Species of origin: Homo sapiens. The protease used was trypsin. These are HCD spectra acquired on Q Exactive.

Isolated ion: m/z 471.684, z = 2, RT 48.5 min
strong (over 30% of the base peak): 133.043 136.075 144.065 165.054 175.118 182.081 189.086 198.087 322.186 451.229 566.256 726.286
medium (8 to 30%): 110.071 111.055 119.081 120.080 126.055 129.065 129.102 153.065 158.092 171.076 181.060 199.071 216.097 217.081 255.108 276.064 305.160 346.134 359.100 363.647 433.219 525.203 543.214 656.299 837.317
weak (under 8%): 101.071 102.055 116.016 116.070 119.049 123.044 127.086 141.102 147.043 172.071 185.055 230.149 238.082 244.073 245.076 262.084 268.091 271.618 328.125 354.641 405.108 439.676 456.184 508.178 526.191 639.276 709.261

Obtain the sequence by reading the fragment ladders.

Neutral mass 941.353 Da (precursor m/z 471.684, 2+).

y ladder as read from the C-terminus, with water plus a proton (19.018) as the base:
y1 175.118: +156.100 = R
y2 322.186: +147.068 = F
y3 451.229: +129.043 = E
y4 566.256: +115.027 = D
y5 726.286: +160.030 = C(+57.02)
Beyond the last y ion, up to the whole peptide (MH+): 216.07 = a gap consistent with D + T, or E + S

Result: (216.07 Da)C[Carbamidomethyl]DEFR, incomplete where a mass is shown.

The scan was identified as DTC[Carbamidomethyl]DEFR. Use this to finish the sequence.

DT accounts for the 216.07 gap (calc. 216.075).
Its calculated mass is 941.355 Da, and the precursor gives 941.353.

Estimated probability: 99%
Interpreted peaks:
102.055	imm E
120.080	imm F
133.043	imm C(cam)
158.092	y1-NH3+
175.118	y1+
189.086	a2+
199.071	b2-H2O+
217.081	b2+
305.160	y2-NH3+
322.186	y2+
354.641	y5-H2O++
359.100	b3-H2O+
363.647	y5++
405.108	internal-C[Carbamidomethyl]DE
433.219	y3-H2O+
451.229	y3+
566.256	y4+
709.261	y5-NH3+
726.286	y5+